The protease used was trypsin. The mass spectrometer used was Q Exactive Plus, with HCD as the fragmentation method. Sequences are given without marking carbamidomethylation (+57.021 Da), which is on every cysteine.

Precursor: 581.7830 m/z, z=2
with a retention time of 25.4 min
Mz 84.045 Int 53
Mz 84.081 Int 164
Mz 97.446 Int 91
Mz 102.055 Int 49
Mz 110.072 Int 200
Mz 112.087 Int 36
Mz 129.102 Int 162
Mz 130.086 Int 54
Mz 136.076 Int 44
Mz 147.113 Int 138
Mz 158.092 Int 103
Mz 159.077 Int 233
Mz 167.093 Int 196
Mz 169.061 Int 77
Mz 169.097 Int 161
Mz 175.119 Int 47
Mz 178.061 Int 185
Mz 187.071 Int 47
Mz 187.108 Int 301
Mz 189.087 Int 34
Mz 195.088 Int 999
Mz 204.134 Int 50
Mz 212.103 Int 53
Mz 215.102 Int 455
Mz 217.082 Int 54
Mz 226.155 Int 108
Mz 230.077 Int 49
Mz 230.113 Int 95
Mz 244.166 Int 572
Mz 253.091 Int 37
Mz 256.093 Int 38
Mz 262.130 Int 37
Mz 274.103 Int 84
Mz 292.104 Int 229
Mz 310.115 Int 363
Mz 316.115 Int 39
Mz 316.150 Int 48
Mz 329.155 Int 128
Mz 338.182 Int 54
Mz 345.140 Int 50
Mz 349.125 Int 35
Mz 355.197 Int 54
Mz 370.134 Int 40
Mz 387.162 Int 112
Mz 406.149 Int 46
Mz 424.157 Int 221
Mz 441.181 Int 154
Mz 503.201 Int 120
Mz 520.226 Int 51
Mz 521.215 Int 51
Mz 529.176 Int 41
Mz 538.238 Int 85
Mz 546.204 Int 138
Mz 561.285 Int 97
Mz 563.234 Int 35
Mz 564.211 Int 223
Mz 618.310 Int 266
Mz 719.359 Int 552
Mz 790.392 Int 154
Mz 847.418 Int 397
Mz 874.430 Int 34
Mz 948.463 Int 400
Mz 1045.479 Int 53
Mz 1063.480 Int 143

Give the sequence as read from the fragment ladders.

For the precursor at m/z 581.7830 in charge state 2+, the neutral mass is 1161.551 Da.

For the y series, read from the C-terminus and start from water plus a proton (19.018):
y1 147.113: +128.095 = K
y2 244.166: +97.053 = P
y 561.285: +317.119 = a gap that may be M + W (this step gives no order)
y 618.310: +57.025 = G
y 719.359: +101.049 = T
y 790.392: +71.033 = A
y 847.418: +57.026 = G
y 948.463: +101.045 = T
y 1063.480: +115.017 = D
Mass difference, last y ion to MH+: 99.08 = V

b ions in order from the N-terminus, measured from a proton (1.007):
b2 215.102: +214.095 = a gap that may be D + V (this step gives no order)
b3 316.150: +101.048 = T

These singly charged ions give only part of the sequence: VDTGATG[317.119]PK.

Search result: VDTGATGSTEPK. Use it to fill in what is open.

317.119: STE, 317.122 by calculation
Total: 1161.551 Da calculated, 1161.551 Da from the precursor.

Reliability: confident, 99%
Ion assignments: 84.05 is imm(E-H2O); 84.08 is imm(K-NH3); 102.06 is imm(E); 129.10 is y1-H2O; 130.09 is y1-NH3; 147.11 is y1; 187.11 is a2; 212.10 is TGA-H2O internal; 215.10 is b2; 226.16 is y2-H2O; 230.11 is TGA internal; 244.17 is y2; 256.09 is DTG-H2O internal; 274.10 is DTG internal; 316.15 is b3; 345.14 is DTGA internal; 355.20 is y3-H2O; 561.29 is y5; 618.31 is y6; 719.36 is y7; 790.39 is y8; 847.42 is y9; 948.46 is y10; 1045.48 is y11-H2O; 1063.48 is y11